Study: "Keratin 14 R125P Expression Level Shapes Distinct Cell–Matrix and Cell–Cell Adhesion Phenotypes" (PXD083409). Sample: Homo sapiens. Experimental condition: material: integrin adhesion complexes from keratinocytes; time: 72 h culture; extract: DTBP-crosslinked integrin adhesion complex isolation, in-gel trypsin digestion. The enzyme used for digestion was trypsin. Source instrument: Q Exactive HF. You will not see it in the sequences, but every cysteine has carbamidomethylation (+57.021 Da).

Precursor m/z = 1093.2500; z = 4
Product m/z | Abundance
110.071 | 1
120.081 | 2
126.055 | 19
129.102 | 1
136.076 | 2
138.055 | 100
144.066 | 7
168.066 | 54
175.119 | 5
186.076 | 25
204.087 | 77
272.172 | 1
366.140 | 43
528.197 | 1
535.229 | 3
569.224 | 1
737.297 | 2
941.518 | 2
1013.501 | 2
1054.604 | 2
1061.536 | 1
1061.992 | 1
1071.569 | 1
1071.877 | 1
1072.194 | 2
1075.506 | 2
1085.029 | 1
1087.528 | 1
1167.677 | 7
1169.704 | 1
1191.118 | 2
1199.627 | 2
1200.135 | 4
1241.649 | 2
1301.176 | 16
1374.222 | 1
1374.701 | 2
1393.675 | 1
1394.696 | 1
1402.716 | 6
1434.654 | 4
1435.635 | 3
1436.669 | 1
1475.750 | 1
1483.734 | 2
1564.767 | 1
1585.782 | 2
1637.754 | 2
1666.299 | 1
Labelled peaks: 175.12 = y1, 535.23 = y4, 737.30 = y6, 1585.78 = y14, 941.52 = b8, 1054.60 = b9, 1167.68 = b10, 138.06 = ox HexNAc fragment, 144.07 = ox HexNAc fragment, 168.07 = ox HexNAc-2H2O, 186.08 = ox HexNAc-H2O, 204.09 = ox HexNAc, 366.14 = ox HexHexNAc, 528.20 = ox Hex2HexNAc, 1199.63 = Y0^2+, 1301.18 = Y1^2+, 1402.72 = Y2^2+, 1475.75 = Y2+Fuc^2+, 1483.73 = Y3^2+, 1564.77 = Y4^2+, 1200.14 = Y0^2+ 13C
Possible peptides:
1) KIESINQQLLPLGNISDNMDR with an N-glycan of about 1972 Da, composition not settled (prob. 0.90)
Precursor neutral mass: 4368.971 Da